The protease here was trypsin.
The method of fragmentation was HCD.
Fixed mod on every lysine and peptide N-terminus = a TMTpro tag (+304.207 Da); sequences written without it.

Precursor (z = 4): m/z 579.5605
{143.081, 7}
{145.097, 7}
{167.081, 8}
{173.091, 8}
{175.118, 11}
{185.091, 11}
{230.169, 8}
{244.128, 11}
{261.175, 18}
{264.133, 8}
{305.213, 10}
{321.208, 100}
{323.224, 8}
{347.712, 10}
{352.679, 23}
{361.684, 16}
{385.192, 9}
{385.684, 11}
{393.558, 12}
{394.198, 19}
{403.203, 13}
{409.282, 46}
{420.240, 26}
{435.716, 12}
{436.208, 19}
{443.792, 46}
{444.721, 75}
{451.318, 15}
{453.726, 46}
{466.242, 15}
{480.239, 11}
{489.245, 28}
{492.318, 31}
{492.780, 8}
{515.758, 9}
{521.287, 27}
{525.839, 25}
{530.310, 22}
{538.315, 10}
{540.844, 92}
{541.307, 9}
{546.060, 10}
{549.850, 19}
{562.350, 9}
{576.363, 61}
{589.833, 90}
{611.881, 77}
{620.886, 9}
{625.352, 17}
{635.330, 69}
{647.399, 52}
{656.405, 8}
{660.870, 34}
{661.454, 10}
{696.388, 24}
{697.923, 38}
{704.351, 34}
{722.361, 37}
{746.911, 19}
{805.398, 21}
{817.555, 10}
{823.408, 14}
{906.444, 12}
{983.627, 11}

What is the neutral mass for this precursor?
Neutral mass = 4 × (m/z − 1.00728) = 2314.213 Da.

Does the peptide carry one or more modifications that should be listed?
Yes, the peptide has phosphorylation on S12.

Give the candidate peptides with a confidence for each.
DTNSTTAAAPPS[Phospho]PLKR
Probability correct: 99%
Could also be: none found

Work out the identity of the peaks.
int AA at 143.081; int TA-CO at 145.097; int TA at 173.091; y1 at 175.118; int TAA at 244.128; cleaved tag at 305.213; y7+++ at 393.558; y4++ at 409.282; b1 at 420.240; y5-H3PO4++ at 443.792; y6-H3PO4++ at 492.318; y5++ at 492.780; b2 at 521.287; y7-H3PO4++ at 540.844; y6++ at 541.307; y8-H3PO4++ at 576.363; y7++ at 589.833; y9-H3PO4++ at 611.881; y8++ at 625.352; b3 at 635.330; y10-H3PO4++ at 647.399; y9++ at 660.870; y10++ at 696.388; y11-H3PO4++ at 697.923; b4-H2O at 704.351; b4 at 722.361; y11++ at 746.911; b5-H2O at 805.398; y4 at 817.555; b5 at 823.408; b6-H2O at 906.444; y6-H3PO4 at 983.627

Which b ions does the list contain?
b1, b2, b3, b4 and b5.

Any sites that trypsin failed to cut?
1, located after K15.

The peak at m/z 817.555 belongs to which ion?
That's y4 at m/z 817.555, in other words the last 4 residues (PLKR), charge 1+.